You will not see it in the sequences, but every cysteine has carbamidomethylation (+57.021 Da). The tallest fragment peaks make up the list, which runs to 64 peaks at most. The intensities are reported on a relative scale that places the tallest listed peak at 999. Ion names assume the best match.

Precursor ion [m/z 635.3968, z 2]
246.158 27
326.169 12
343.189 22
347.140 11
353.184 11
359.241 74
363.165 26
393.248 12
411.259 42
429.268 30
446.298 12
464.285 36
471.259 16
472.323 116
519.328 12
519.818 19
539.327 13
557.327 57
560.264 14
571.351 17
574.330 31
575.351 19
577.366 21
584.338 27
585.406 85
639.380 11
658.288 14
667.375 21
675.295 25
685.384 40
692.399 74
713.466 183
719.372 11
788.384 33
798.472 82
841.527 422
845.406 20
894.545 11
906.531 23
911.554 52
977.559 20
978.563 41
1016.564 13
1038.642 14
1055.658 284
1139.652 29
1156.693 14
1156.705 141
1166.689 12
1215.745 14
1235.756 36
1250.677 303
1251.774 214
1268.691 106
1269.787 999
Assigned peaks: y2 at 246.158, y3 at 359.241, y4 at 472.323, y5 at 585.406, y6 at 713.466, y7 at 841.527, y8 at 1055.658, y9 at 1156.705, b3 at 429.268, b4 at 557.327, b5 at 685.384, b6 at 798.472, b7 at 911.554, y8-NH3 at 1038.642, y8-NH3^2 at 519.818, b3-H2O at 411.259, b5-H2O at 667.375, p at 1269.787, int(K(hib)QQ) at 471.259, int(K(hib)QQL) at 584.338
Interpretation: LTK(hib)QQLILAR, fairly high
Mods: hydroxyisobutyrylation on K3; Chemical formula: C57H104N16O16; Calculated mass: 1268.7816 Da; Share of listed intensity explained: 68%; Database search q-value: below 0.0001; Species: Mus musculus

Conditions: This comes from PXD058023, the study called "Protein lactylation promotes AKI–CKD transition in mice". The biological source of the sample is Mus musculus. The sample: material: kidney. The protease used was trypsin. Measurements were performed with timsTOF Pro as the instrument. The peak lists were processed by MaxQuant, which moves fragments of known charge to their 1+ m/z.